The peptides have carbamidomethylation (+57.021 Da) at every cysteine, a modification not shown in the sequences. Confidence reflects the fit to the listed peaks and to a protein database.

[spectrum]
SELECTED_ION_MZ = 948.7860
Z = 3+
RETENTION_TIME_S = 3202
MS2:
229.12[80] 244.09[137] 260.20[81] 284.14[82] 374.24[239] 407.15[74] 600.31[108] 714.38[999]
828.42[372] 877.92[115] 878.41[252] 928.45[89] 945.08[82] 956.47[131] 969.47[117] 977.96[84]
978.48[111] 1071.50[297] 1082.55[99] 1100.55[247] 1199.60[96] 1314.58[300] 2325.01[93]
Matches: {"GPLSMLETTGIVEAMDQDQNPNENIK": 0.90}
Mods: none
Theoretical neutral mass: 2843.3317 Da
Precursor mass error: +1.6 ppm
Share of listed intensity explained: 74%
Bonds covered: 8 of 25
From protein: Guanine nucleotide-binding protein-like 3 homolog (NEZAVI_LOCUS13660, A0A9P0MV00)
Protein positions: 464-489
Neutral mass: 2843.336 Da
Annotation:
- 229.12: int. VE
- 244.09: int. DQ
- 260.20: y2+
- 374.24: y3+
- 714.38: y6+
- 828.42: y7+
- 956.47: y8+
- 969.47: b10-H2O+
- 1071.50: y9+
- 1082.55: b11-H2O+
- 1100.55: b11+
- 1314.58: y11+
- 2325.01: b22-NH3+

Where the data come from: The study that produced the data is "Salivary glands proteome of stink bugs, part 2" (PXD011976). The biological material was derived from Nezara viridula. Sample conditions: material: salivary glands; sex and stage: mature female; extract: soluble protein extract, trypsin digest. Digestion: trypsin. Run on Q Exactive Plus.